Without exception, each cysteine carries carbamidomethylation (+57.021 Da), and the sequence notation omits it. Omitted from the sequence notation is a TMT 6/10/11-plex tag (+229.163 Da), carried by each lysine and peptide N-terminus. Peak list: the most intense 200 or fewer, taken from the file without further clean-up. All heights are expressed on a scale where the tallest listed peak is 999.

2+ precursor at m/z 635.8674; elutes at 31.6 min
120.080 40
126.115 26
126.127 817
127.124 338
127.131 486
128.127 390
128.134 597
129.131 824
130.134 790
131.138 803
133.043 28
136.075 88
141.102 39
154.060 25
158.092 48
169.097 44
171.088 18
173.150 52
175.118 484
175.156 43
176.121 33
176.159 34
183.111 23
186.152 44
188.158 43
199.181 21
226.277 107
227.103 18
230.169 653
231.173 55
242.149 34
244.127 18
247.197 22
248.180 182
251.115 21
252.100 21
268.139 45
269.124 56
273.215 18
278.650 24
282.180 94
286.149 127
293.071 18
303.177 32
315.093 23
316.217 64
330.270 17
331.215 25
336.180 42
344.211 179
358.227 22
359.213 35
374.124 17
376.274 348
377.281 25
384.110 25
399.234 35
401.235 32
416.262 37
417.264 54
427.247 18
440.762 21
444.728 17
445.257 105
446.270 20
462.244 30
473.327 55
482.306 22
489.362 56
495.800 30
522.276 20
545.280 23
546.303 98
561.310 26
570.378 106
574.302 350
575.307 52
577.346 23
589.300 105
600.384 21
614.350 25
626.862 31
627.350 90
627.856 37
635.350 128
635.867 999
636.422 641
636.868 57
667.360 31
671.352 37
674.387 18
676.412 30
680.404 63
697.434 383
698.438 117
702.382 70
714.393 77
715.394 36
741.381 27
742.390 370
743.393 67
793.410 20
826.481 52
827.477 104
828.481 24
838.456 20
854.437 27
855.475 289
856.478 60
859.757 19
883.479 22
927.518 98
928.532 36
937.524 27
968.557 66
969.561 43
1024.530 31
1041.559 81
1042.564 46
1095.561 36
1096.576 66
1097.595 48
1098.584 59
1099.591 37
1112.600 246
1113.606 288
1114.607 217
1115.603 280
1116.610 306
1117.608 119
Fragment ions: tag reporter (126.115), tag reporter (126.127), tag reporter (127.124), tag reporter (127.131), tag reporter (128.127), tag reporter (128.134), tag reporter (129.131), tag reporter (130.134), tag reporter (131.138), y1-17 (158.092), y1 (175.118), y1 iso1 (176.121), intact tag (230.169), intact tag iso1 (231.173), int PAL (282.180), y2-17 (286.149), y2 (303.177), a1 (316.217), b1 (344.211), y3-17 (399.234), y3 (416.262), a2 (417.264), b2-18 (427.247), b2 (445.257), a3 (546.303), b3 (574.302), b3 iso1 (575.307), y5 (600.384), prec-18^2+ (626.862), prec-17^2+ (627.350), prec-17^2+ iso1 (627.856), prec^2+ (635.867), b4 (671.352), y6-17 (680.404), y6 (697.434), y6 iso1 (698.438), a5 (714.393), a5 iso1 (715.394), b5 (742.390), b5 iso1 (743.393), y7 (826.481), a6 (827.477), a6 iso1 (828.481), b6-17 (838.456), b6 (855.475), b6 iso1 (856.478), y8 (927.518), b7 (968.557), b7 iso1 (969.561)
Peptide: NTEPALLQR (99%)
Mods: only the fixed ones | Monoisotopic mass: 1269.7244 Da | Matched intensity: 67% | Cleavages seen: 8 of 8 | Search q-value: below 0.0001 | From protein: Dedicator of cytokinesis protein 6 (DOCK6, Q96HP0) | Position in protein: 1263-1271 | Organism: Homo sapiens | Measured neutral mass: 1269.720 Da | Residues whose order the peaks leave open: none

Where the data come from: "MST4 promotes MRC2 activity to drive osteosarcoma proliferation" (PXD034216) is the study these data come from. The sample is from Homo sapiens. Experimental condition: strain: SaOS-2; material: osteosarcoma cells; tmt mix: MST4 overexpression and empty vector control, three replicates each. Digestion protease: trypsin. Instrument used: Orbitrap Fusion. Fragmentation used: HCD.